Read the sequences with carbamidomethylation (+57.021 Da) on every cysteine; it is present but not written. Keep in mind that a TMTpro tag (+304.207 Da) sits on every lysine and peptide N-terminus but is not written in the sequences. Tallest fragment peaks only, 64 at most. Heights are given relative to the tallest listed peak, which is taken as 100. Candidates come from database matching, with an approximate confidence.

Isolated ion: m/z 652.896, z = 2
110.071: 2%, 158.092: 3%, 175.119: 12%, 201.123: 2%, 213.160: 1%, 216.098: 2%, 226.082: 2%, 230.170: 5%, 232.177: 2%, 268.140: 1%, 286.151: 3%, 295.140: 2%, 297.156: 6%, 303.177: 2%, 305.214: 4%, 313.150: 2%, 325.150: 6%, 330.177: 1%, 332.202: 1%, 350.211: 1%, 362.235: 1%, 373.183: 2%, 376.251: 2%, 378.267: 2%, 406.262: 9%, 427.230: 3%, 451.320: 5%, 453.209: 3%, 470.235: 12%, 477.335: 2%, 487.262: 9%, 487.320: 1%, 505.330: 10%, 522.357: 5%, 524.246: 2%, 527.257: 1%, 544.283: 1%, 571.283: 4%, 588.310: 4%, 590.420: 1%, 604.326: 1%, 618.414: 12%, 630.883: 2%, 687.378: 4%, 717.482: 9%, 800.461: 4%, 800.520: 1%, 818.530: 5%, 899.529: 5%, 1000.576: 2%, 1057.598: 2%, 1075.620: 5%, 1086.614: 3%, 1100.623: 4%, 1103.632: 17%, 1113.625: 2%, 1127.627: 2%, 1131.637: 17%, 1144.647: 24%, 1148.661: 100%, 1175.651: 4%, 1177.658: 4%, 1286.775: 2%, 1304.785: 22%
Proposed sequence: TVIVTPSQR
Est. probability: 99%
Next best: none close
Formula: C51[13C]7H102N14[15N]2O17 | Share of listed intensity explained: 37% | Backbone bonds with an ion: 7 of 8 | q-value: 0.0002 | Organism: Mus musculus | Neutral mass: 1303.777 Da | Residues whose order the peaks leave open: P6-S7
Labelled peaks: 158.092 (y1-NH3); 175.119 (y1); 286.151 (y2-NH3); 295.140 (internal PSQ-H2O); 303.177 (y2); 305.214 (intact tag); 313.150 (internal PSQ); 373.183 (y3-NH3); 378.267 (a1); 406.262 (b1); 470.235 (y4-NH3); 477.335 (a2); 487.262 (y4); 487.320 (b2-H2O); 505.330 (b2); 571.283 (y5-NH3); 588.310 (y5); 590.420 (a3); 618.414 (b3); 687.378 (y6); 717.482 (b4); 800.461 (y7); 800.520 (b5-H2O); 818.530 (b5); 899.529 (y8); 1304.785 (prec)

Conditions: Source organism: Mus musculus. Recorded for this sample: material: chondrocytes; extract: total protein (unenriched); fraction: 07. Digestion of the proteins employed trypsin. Instrument | Orbitrap Fusion Lumos.